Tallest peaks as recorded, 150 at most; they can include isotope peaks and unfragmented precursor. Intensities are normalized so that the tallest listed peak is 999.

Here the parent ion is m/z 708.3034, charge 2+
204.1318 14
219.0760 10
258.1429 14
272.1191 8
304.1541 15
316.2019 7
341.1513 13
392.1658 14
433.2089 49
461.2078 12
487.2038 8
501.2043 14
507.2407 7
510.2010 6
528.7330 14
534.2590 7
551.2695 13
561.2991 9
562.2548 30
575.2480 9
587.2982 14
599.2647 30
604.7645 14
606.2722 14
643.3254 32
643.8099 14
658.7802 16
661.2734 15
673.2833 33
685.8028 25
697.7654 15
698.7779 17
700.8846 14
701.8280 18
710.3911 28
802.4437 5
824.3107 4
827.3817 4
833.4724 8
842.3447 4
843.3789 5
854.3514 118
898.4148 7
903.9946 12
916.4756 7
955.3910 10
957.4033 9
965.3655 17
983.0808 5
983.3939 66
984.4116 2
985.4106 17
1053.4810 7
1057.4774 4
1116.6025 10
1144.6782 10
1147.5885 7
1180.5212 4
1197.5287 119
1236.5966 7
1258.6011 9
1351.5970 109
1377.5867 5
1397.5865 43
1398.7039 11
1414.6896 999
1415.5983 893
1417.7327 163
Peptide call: AM[Oxidation]K[hydroxyisobutyryl]EYEEEER
Posterior probability: 40%
Observed mass: 1414.592 Da
Interpreted peaks:
* 304.1541 = y2 +ER
* 1197.5287 = y8
* 599.2647 = y8 2+
* 219.0760 = b2 +AM[Oxidation]
* 433.2089 = b3 +K[hydroxyisobutyryl]
* 562.2548 = b4 +E
* 854.3514 = b6 +YE
* 983.3939 = b7 +E
* 673.2833 = y5-H2O
* 965.3655 = y7-H2O
* 534.2590 = a4
* 1415.5983 = p

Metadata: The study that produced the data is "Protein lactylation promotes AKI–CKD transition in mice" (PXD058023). Sample: Mus musculus. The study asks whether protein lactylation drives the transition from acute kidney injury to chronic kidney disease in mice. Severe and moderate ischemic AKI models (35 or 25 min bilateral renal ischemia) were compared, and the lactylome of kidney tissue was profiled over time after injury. Conditions of this sample: material: kidney. Proteolysis was carried out with trypsin. Note that the instrument was timsTOF Pro. Fragment peaks have been charge-reduced to 1+ wherever their charge could be determined.